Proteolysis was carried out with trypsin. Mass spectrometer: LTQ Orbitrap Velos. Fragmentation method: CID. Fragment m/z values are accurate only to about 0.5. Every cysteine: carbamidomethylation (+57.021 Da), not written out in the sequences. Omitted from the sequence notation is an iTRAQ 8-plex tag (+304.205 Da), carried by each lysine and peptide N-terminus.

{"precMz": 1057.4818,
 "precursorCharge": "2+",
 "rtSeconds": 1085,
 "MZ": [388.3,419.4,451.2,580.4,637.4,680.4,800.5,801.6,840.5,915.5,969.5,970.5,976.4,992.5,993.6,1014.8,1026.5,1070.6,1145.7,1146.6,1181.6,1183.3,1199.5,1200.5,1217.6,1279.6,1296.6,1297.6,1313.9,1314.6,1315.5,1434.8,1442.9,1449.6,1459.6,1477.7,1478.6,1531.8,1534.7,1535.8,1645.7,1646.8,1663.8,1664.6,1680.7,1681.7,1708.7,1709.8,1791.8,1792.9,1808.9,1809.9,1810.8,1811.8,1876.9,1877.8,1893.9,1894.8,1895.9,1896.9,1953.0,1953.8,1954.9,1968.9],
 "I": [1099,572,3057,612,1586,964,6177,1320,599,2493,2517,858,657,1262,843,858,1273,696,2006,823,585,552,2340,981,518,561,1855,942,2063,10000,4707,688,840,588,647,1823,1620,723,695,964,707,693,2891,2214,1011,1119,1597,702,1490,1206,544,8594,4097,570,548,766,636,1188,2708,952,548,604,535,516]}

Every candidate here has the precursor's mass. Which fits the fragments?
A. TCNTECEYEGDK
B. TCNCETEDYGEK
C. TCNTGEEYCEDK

Chosen: B (TCNCETEDYGEK). In terms of matched b and y ions, the counts are 8 for A, 17 for B and 5 for C.

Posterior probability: 0.99
Ions assigned:
1314.6,b8
800.5,y4
1315.5,b8 M+1
451.2,y1
1663.8,b11
969.5,b5
915.5,y5
1199.5,b7
1664.6,b11 M+1
1145.7,y7
1296.6,b8-H2O
1477.7,b9
1478.6,b9 M+1
1708.7,y11
637.4,y3
801.6,y4 M+1
1026.5,y6-H2O
1200.5,b7 M+1
680.4,b3
970.5,b5 M+1
1146.6,y7 M+1
1531.8,y10-NH3
1645.7,b11-H2O
1709.8,y11 M+1
1070.6,b6
1534.7,b10
1434.8,y9
1459.6,b9-H2O
580.4,y2
840.5,b4
1449.6,a9
1181.6,b7-H2O